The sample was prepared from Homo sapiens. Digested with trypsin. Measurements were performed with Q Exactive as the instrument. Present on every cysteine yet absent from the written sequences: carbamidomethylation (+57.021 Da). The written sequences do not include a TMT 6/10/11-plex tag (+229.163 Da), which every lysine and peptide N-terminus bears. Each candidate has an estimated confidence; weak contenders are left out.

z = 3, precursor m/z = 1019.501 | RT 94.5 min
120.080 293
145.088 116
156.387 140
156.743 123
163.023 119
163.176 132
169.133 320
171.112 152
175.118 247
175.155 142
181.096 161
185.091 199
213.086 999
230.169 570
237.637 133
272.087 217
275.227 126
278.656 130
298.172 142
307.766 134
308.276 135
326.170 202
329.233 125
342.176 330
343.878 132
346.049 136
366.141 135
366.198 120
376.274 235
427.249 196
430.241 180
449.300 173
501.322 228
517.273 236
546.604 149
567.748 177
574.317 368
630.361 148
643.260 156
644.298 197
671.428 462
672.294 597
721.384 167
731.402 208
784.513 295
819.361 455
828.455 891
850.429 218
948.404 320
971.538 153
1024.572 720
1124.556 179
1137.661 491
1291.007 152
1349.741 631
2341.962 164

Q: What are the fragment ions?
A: [(213.086, "internal PD"), (828.455, "y8"), (1024.572, "y10"), (1349.741, "y13"), (672.294, "b3"), (230.169, "intact tag"), (1137.661, "y11"), (819.361, "b4"), (574.317, "b3-H3PO4"), (342.176, "y3-NH3"), (948.404, "b5"), (120.080, "imm. F"), (175.118, "y1"), (517.273, "y5"), (850.429, "b5-H3PO4"), (731.402, "y7"), (326.170, "internal PDL"), (185.091, "internal PS"), (644.298, "a3"), (427.249, "b2-H3PO4"), (430.241, "y4"), (721.384, "b4-H3PO4"), (630.361, "y6")]

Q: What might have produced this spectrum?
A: S[+79.9663]QFFEQGSSDSVVPDLPVPTISAPSR [confident]

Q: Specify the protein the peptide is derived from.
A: LIM domain only protein 7 (LMO7, Q8WWI1), residues 1197 to 1222.